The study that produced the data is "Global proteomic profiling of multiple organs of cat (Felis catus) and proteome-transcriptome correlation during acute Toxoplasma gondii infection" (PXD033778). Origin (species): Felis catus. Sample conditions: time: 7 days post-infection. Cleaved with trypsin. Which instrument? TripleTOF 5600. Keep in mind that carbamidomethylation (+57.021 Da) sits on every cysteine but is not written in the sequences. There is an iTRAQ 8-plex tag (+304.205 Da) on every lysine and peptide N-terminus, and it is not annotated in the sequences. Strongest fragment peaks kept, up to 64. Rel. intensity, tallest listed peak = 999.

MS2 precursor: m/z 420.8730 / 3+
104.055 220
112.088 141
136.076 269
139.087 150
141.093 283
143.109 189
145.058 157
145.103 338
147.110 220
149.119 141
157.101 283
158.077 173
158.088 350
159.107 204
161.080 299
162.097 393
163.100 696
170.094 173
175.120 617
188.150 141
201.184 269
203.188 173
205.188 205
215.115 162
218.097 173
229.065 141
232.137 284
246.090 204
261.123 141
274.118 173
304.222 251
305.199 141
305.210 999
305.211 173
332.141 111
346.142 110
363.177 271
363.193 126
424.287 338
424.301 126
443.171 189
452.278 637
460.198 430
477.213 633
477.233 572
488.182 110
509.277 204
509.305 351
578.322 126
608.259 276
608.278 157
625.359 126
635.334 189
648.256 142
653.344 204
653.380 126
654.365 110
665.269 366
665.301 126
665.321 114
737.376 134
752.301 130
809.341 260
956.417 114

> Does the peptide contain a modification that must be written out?
Negative.

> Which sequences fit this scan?
FGSGMNMGR
Reliability: confident, 99%
Alternatives: nothing close

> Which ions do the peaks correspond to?
intact tag	305.210
b1	452.278
y1	175.120
y4	477.233
y4-NH3	460.198
y6	665.269
b2	509.305
a1	424.287
y2	232.137
y5	608.259
y3	363.177
y8	809.341
imm M	104.055
b4	653.344
b4-H2O	635.334
y2-NH3	215.115
y6-NH3	648.256
imm R-NH3	112.088
y7	752.301
b3-H2O	578.322
a4	625.359

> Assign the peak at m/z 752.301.
The peak at m/z 752.301 is assigned to y7, which represents the last 7 residues (SGMNMGR), charge 1+.

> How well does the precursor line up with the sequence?
The theoretical value, m/z 420.8759, yields a relative error of -6.8 ppm.